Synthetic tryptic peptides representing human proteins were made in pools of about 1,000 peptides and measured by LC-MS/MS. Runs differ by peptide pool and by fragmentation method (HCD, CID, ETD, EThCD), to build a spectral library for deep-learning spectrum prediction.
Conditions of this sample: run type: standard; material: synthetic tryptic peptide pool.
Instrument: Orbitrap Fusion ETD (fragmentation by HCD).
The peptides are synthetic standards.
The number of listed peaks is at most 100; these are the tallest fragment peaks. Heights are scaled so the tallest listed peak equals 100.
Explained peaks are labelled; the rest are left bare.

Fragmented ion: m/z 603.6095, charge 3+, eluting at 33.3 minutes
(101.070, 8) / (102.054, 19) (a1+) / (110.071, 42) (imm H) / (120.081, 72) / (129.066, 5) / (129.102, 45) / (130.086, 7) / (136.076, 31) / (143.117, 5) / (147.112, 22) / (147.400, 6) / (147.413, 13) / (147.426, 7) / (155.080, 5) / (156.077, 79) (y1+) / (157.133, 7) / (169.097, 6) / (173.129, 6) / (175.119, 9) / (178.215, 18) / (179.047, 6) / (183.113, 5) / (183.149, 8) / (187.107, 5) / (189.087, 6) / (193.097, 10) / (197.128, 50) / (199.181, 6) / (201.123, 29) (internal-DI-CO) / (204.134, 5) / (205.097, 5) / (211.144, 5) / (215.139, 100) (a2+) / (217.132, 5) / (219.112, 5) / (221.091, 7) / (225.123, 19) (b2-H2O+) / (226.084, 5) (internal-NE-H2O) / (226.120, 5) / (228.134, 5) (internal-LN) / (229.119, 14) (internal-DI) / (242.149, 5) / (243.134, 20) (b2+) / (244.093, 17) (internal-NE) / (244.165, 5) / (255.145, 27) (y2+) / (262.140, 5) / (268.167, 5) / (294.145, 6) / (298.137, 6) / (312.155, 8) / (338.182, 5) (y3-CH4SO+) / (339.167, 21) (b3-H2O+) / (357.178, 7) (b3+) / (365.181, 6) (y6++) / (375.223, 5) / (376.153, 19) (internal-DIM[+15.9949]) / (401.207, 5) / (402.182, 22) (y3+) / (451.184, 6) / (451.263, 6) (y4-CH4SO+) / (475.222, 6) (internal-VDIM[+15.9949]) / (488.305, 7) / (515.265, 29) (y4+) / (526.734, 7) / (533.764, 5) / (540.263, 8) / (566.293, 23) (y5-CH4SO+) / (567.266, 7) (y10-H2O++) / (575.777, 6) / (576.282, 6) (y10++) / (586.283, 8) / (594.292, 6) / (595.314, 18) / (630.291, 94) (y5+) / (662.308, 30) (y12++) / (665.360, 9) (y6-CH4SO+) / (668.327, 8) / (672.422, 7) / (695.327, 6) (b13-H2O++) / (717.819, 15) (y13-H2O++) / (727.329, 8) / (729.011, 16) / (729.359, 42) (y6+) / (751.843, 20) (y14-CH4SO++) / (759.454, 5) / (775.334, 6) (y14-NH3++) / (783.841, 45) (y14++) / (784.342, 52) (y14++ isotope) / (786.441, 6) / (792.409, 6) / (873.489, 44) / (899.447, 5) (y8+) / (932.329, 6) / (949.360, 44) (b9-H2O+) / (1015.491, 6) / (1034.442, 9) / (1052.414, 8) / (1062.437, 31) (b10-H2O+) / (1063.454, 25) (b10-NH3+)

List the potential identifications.
ELNEGDHDGLVDIM[+15.9949]VH (prob. 99%)

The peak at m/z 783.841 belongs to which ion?
m/z: 783.841 | Ion: y14++ | Description: the last 14 residues (NEGDHDGLVDIMVH), charge 2+

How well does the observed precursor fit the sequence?
The error is +1.1 ppm relative to the theoretical m/z of 603.6088.

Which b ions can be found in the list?
b2 and b3.

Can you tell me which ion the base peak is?
The peak at m/z 215.139 belongs to a2+, i.e. the first 2 residues (EL), charge 1+, minus CO.